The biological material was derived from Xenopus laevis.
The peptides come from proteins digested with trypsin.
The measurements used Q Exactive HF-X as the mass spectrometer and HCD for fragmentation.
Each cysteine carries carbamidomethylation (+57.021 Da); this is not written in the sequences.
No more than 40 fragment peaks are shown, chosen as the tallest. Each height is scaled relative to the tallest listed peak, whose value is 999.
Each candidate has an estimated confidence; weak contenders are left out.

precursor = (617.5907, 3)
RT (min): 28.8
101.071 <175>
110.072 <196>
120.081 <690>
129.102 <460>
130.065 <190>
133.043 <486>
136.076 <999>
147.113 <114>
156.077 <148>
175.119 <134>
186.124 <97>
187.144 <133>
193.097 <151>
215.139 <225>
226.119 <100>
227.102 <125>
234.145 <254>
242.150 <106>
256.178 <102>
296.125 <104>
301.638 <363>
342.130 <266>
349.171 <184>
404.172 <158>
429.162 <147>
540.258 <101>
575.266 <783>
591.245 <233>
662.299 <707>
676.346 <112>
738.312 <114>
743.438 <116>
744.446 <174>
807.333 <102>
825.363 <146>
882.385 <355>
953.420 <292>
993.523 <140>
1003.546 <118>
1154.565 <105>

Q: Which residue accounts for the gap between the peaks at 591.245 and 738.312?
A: The gap comes to 147.067. The residue that fits is phenylalanine (F), residue mass 147.068.

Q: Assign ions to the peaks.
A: 147.113 = y1; 234.145 = y2; 349.171 = y3; 575.266 = y5; 662.299 = y6; 825.363 = y7; 882.385 = y8; 953.420 = y9; 215.139 = b2; 591.245 = b5; 738.312 = b6; 129.102 = y1-18; 187.144 = a2; 227.102 = internal PE; 342.130 = internal PED; 429.162 = internal SPED; 120.081 = imm. F; 133.043 = imm. C(cam); 136.076 = imm. Y

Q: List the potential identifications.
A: ITDNM[Oxidation]FCAGYSPEDSK - 99%

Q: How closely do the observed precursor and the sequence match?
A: Calculated m/z 617.5906 implies an error of +0.2 ppm.

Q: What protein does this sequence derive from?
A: Prothrombin (LOC443652, Q6GNK4), residues 536 to 551 (not unique: other genes encoding it, 3).